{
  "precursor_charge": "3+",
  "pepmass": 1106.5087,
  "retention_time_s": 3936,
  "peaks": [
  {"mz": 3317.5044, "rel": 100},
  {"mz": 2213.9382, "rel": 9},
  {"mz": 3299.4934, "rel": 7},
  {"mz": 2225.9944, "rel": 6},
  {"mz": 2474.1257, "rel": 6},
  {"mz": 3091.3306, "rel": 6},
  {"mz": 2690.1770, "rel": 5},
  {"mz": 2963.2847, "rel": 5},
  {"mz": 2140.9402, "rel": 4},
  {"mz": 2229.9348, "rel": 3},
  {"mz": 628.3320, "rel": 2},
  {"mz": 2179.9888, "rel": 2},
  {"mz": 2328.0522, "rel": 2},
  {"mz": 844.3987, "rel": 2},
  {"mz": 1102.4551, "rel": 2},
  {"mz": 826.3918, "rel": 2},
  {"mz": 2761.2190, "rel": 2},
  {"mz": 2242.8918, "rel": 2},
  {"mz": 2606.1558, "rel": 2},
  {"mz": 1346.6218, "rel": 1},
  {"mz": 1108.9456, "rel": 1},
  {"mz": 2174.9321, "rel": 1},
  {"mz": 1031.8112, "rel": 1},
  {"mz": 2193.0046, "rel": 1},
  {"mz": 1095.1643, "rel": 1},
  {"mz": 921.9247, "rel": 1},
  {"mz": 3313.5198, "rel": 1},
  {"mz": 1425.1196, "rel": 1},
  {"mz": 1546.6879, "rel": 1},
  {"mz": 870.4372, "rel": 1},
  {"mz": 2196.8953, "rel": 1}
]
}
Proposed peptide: LLQDSASEFSVNGESM(ox)TGQSGFHNIAFHYK (confidence 0.60)
Assigned peaks: b6 at 628.3320, b8-H2O at 826.3918, b8 at 844.3987, b15-H2O at 1546.6879, y19 at 2140.9402, y22 at 2474.1257, y24 at 2690.1770, y25 at 2761.2190, y27 at 2963.2847, y28 at 3091.3306, prec at 3317.5044

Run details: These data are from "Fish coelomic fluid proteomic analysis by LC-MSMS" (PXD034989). The proteins had been digested by trypsin. Data acquired on timsTOF Pro.